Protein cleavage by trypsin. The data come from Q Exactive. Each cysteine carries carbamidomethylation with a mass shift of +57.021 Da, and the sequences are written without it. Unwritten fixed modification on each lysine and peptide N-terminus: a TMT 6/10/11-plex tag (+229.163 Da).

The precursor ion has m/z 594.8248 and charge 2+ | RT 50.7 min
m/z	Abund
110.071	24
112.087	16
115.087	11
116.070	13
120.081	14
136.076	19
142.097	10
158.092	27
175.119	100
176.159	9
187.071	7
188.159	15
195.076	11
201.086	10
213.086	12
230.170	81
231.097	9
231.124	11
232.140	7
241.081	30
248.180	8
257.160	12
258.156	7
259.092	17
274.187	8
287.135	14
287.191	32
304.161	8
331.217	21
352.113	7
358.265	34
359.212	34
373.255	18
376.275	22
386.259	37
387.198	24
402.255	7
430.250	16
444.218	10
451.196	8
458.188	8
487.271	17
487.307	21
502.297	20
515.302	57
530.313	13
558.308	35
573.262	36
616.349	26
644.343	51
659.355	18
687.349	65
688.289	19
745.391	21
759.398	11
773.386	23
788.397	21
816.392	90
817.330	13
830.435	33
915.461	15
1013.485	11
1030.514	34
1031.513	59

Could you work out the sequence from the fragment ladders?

At charge 2+, a precursor m/z of 594.8248 gives a neutral mass of 1187.635 Da.

Stepping through the y ions from the C-terminus, beginning from water plus a proton (19.018):
y1 175.119: +156.101 = R
y2 274.187: +99.068 = V
y3 373.255: +99.068 = V
y4 502.297: +129.042 = E
y? 759.398: +257.101 = maybe A + W, or C(+57.02) + P, or E + Q; order not shown
y? 830.435: +71.037 = A
MH+ - last y ion: 358.21 = E with the terminal +229.16

The b ladder begins at 1.007 (a proton) and is read from the N-terminus:
b1 359.212: +358.205 = E with the terminal +229.16
b2 430.250: +71.038 = A
b3 487.271: +57.021 = G
b4 558.308: +71.037 = A
b5 687.349: +129.041 = E
b6 816.392: +129.043 = E
b7 915.461: +99.069 = V
Mass difference, last b ion to MH+ minus H2O: 255.17 = maybe R + V; order not shown

matched_peptide = EAGAEEVVR; calculated_mass = 1187.635 Da.

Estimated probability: 99%
Annotation: 175.119 [y_1] | 816.392 [b_6] | 230.170 [intact tag] | 687.349 [b_5] | 558.308 [b_4] | 359.212 [b_1] | 830.435 [y_8] | 158.092 [y_1-NH3] | 788.397 [a_6] | 331.217 [a_1] | 502.297 [y_4] | 373.255 [y_3] | 659.355 [a_5] | 487.271 [b_3] | 112.087 [Imm-R-NH3] | 430.250 [b_2] | 915.461 [b_7] | 530.313 [a_4] | 257.160 [y_2-NH3] | 759.398 [y_7] | 274.187 [y_2] | 402.255 [a_2]
Probably co-isolated: GVEEEEEDGEM[Oxidation]RE, charge 3, m/z 594.92; its peaks: 304.161 [y_2] | 386.259 [b_2] | 451.196 [y_3] | 515.302 [b_3] | 644.343 [b_4] | 773.386 [b_5]